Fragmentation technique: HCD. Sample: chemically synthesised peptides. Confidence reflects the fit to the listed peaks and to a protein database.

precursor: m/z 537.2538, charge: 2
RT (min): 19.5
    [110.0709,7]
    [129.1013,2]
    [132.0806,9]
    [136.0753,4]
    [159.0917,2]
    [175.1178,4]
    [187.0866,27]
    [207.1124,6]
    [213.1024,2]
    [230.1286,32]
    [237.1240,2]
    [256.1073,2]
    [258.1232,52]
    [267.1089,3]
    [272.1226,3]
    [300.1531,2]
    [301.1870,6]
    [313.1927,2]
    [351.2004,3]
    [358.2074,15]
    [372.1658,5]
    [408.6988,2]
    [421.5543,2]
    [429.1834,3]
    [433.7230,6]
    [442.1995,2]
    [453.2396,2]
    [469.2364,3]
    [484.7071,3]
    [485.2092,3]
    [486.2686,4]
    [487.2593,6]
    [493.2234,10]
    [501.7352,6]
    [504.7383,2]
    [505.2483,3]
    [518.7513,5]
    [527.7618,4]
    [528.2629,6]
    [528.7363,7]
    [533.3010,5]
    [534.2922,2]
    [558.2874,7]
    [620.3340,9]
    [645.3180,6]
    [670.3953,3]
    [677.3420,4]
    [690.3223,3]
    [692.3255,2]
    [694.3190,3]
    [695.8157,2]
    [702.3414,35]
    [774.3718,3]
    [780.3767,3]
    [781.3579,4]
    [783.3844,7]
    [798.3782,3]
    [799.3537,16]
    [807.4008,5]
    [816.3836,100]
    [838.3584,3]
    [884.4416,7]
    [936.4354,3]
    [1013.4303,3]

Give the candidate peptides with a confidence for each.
{"AWNGSAEGPGK": "very high, 99%"}

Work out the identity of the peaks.
y9 816.38
b2 258.12
y8 702.34
a2 230.13
y9-NH3 799.35
y4 358.21
y10-NH3^2+ 493.22
parent-NH3^2+ 528.74
y6 558.29
y7 645.32
y3 301.19
y10^2+ 501.74
b3 372.17
y5-H2O 469.24
y9-H2O 798.38
b4 429.18
Imm-W 159.09
y9^2+ 408.70
y1-H2O 129.10

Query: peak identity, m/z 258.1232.
That peak, m/z 258.1232, is b2: the first 2 residues (AW), charge 1+.